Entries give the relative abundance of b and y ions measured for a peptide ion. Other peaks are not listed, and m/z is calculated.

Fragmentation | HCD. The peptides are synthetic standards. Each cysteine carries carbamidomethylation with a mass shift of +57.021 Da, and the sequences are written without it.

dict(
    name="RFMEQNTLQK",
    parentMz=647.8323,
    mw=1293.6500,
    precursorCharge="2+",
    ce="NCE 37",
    mz=[147.113, 275.171, 388.255, 403.684, 435.217, 454.208, 564.260, 692.318, 806.361, 907.409, 1020.493, 1148.552],
    rel_int=[63, 27, 16, 13, 42, 50, 45, 73, 67, 100, 47, 19],
    label=["y1", "y2", "y3", "b6^2+", "b3", "b7^2+", "b4", "b5", "b6", "b7", "b8", "b9"]
)

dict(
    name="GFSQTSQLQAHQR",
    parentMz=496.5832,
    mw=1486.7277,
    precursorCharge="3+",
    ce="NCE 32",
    mz=[175.119, 205.097, 220.622, 256.140, 292.129, 303.178, 320.170, 376.712, 440.236, 440.741, 484.257, 511.274, 534.781, 598.810, 639.332, 642.326, 752.416, 880.475, 967.507, 1068.554],
    rel_int=[20, 52, 4, 4, 11, 37, 4, 15, 54, 13, 52, 91, 100, 11, 89, 72, 67, 26, 39, 35],
    label=["y1", "b2", "y3^2+", "y4^2+", "b3", "y2", "y5^2+", "y6^2+", "y3", "y7^2+", "y8^2+", "y4", "y9^2+", "y10^2+", "y5", "y11^2+", "y6", "y7", "y8", "y9"]
)

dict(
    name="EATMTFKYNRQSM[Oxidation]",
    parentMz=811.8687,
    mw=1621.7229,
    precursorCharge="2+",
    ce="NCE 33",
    mz=[166.053, 201.087, 302.135, 534.223, 595.785, 621.800, 651.288, 661.305, 711.829, 814.351, 942.446, 1089.515, 1190.562],
    rel_int=[52, 39, 90, 37, 19, 19, 34, 24, 42, 100, 77, 56, 45],
    label=["y1", "b2", "b3", "b5", "y9^2+", "b10^2+", "y5", "y10^2+", "y11^2+", "y6", "y7", "y8", "y9"]
)

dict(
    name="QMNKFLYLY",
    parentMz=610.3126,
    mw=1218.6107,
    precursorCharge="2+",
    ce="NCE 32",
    mz=[182.081, 260.106, 295.165, 374.149, 381.702, 458.229, 463.234, 502.244, 519.776, 649.313, 718.381, 762.397, 846.476, 925.460, 960.519, 1038.544],
    rel_int=[100, 11, 71, 9, 5, 3, 5, 12, 2, 14, 4, 41, 3, 43, 6, 6],
    label=["y1", "b2", "y2", "b3", "b6^2+", "y3", "b7^2+", "b4", "b8^2+", "b5", "y5", "b6", "y6", "b7", "y7", "b8"]
)

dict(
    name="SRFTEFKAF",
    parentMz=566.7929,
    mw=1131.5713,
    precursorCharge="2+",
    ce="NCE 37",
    mz=[166.086, 237.123, 244.140, 365.218, 391.209, 448.735, 484.253, 492.257, 621.299, 768.367, 896.462, 967.500],
    rel_int=[35, 16, 8, 5, 3, 2, 49, 9, 100, 53, 29, 1],
    label=["y1", "y2", "b2", "y3", "b3", "b7^2+", "b8^2+", "b4", "b5", "b6", "b7", "b8"]
)